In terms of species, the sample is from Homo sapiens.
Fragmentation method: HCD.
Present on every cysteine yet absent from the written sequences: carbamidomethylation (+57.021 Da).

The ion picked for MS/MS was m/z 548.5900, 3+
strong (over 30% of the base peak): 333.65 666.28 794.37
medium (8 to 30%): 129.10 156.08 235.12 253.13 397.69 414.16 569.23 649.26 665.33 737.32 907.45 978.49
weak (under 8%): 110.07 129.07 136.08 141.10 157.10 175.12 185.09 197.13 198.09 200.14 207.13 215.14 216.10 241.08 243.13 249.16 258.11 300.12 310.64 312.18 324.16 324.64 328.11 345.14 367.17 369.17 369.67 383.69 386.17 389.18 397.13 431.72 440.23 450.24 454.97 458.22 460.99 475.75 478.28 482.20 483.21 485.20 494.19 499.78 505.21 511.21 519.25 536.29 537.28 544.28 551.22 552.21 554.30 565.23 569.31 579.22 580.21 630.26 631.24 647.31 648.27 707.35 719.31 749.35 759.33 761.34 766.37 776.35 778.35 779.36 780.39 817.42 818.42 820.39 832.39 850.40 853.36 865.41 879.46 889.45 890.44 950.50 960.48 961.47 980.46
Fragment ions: 156.08 -> y1 +H | 253.13 -> y2 +P | 367.17 -> y3 +N | 482.20 -> y4 +D | 569.23 -> y5 +S | 666.28 -> y6 +P | 333.65 -> y6^2+ | 737.32 -> y7 +A | 850.40 -> y8 +L | 450.24 -> b4 | 665.33 -> b6 +SQ | 794.37 -> b7 +E | 397.69 -> b7^2+ | 907.45 -> b8 +L | 978.49 -> b9 +A | 235.12 -> y2-H2O | 551.22 -> y5-H2O | 552.21 -> y5-NH3 | 648.27 -> y6-H2O | 649.26 -> y6-NH3 | 324.64 -> y6-H2O^2+ | 719.31 -> y7-H2O | 832.39 -> y8-H2O | 519.25 -> b5-H2O | 647.31 -> b6-H2O | 324.16 -> b6-H2O^2+ | 776.35 -> b7-H2O | 389.18 -> b7-NH3^2+ | 889.45 -> b8-H2O | 960.48 -> b9-H2O | 961.47 -> b9-NH3 | 766.37 -> a7 | 879.46 -> a8 | 950.50 -> a9 | 157.10 -> internal PS-CO | 185.09 -> internal PS | 198.09 -> internal SQ-H2O | 215.14 -> internal EL-CO | 216.10 -> internal SQ | 243.13 -> internal EL | 258.11 -> internal QE | 300.12 -> internal PSD | 345.14 -> internal SQE | 414.16 -> internal PSDN | 458.22 -> internal SQEL | 511.21 -> internal PSDNP | 110.07 -> immonium H | 136.08 -> immonium Y
Peptide candidates:
- KTGYSQELAPSDNPH 0.99
PTMs: none
Elemental formula: C70H106N20O26
Error: -6.4 ppm
Share of listed intensity explained: 78%
Backbone bonds with an ion: 10 of 14
Protein match: Oncostatin-M-specific receptor subunit beta (OSMR, Q99650)
Residues: 616-630
Organism: Homo sapiens
Precursor neutral mass: 1642.748 Da